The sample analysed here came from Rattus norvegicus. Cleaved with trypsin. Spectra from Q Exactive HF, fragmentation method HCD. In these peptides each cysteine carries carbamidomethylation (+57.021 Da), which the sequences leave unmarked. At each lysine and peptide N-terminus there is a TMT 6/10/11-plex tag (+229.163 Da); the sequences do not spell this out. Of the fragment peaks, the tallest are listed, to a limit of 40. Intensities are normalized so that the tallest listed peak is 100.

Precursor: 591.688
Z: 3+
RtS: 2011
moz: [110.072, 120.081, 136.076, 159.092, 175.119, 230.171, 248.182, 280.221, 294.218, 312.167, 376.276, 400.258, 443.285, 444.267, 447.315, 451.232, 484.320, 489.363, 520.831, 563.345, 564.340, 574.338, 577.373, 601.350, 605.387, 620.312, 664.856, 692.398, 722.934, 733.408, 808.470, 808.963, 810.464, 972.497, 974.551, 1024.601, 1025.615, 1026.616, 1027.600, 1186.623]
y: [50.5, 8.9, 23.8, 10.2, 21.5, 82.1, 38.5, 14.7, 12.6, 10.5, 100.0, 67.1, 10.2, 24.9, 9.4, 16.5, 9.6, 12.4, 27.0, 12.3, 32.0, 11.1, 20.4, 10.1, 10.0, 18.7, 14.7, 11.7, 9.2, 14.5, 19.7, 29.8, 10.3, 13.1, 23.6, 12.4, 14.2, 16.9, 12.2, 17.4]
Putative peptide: KPDLQIYQPGR
ID confidence: near certain
Other possibilities: nothing close
Formula: C75[13C]8H135N19[15N]2O21
Calculated mass: 1772.0350 Da
Observed mass: 1772.042 Da
Order not shown by the fragments: P2-D3, L4-Q5, Y7-Q8, P9-G10
Ions assigned: immonium Y 136.076, y1 175.119, cleaved tag 230.171, b1++ 294.218, y3-NH3 312.167, b3++ 400.258, b5++ 520.831, b6++ 577.373, y5 620.312, b8++ 722.934, y6 733.408, y8 974.551, y10 1186.623